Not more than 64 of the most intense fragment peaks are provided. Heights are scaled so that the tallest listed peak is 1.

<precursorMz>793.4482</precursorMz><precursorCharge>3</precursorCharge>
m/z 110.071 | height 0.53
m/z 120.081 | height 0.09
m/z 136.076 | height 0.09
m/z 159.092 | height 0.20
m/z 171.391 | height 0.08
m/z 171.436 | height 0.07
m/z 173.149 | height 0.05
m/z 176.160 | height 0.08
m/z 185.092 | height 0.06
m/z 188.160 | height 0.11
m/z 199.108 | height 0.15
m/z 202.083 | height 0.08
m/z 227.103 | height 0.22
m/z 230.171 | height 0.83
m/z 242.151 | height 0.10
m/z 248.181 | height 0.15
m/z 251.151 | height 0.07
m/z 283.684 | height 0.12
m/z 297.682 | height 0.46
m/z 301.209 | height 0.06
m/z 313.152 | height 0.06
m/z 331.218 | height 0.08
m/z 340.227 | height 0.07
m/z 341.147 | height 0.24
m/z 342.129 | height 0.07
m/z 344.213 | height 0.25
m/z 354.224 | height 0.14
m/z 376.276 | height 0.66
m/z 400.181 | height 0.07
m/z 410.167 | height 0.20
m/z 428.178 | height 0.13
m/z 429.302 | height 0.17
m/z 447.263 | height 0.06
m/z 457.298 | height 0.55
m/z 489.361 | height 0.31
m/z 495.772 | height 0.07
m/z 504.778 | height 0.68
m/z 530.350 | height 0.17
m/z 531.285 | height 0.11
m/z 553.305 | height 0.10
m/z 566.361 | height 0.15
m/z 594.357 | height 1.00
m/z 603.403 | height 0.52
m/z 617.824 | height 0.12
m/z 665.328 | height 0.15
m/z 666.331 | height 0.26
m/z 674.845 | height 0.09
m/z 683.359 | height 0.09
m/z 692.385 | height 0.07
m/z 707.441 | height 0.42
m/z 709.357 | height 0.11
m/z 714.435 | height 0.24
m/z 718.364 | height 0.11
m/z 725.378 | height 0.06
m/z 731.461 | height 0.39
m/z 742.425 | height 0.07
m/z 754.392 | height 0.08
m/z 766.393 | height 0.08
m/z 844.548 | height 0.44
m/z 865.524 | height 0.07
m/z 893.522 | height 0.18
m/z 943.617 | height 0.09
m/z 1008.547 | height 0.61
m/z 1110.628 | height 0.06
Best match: (tmt)-NIHLWDPENSVLQNLK(tmt)
Reliability: 0.99
Mods: a TMT 6/10/11-plex tag on the N-terminus and a TMT 6/10/11-plex tag on K16
Chemical formula: C102[13C]8H174N26[15N]2O30
Theoretical neutral mass: 2377.3160 Da
Explained intensity: 82%
Cleavages seen: 15 of 15
From protein: E3 ubiquitin-protein ligase FANCL (FANCL, Q9NW38)
Location: 270-285
Species: Homo sapiens
Measured neutral mass: 2377.323 Da
Peak labels: y1 (376.28), y2 (489.36), y3 (603.40), y4 (731.46), y5 (844.55), y6 (943.62), b1 (344.21), b2 (457.30), b3 (594.36), b3^2 (297.68), b4 (707.44), b4^2 (354.22), b5 (893.52), b5^2 (447.26), b6 (1008.55), b6^2 (504.78), b7^2 (553.31), b8^2 (617.82), b9^2 (674.85), b10^2 (718.36), y4-NH3 (714.44), b6-H2O^2 (495.77), b9-NH3^2 (666.33), b10-H2O^2 (709.36), a2 (429.30), a3 (566.36), a5 (865.52), PE-CO internal (199.11), NS internal (202.08), PE internal (227.10), LQ internal (242.15), IH internal (251.15), PEN internal (341.15), DPE internal (342.13), PENS internal (428.18), H immonium (110.07), W immonium (159.09), whole tag (230.17)

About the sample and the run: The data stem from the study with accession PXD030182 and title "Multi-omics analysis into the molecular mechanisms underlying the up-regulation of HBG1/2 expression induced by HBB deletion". This one is from Homo sapiens. Sample details: strain: HUDEP2; material: cells; mixed conditions: wild type and HBB knockout. Enzymatic digestion was performed using trypsin. The measurements used LTQ Orbitrap as the mass spectrometer and HCD for fragmentation.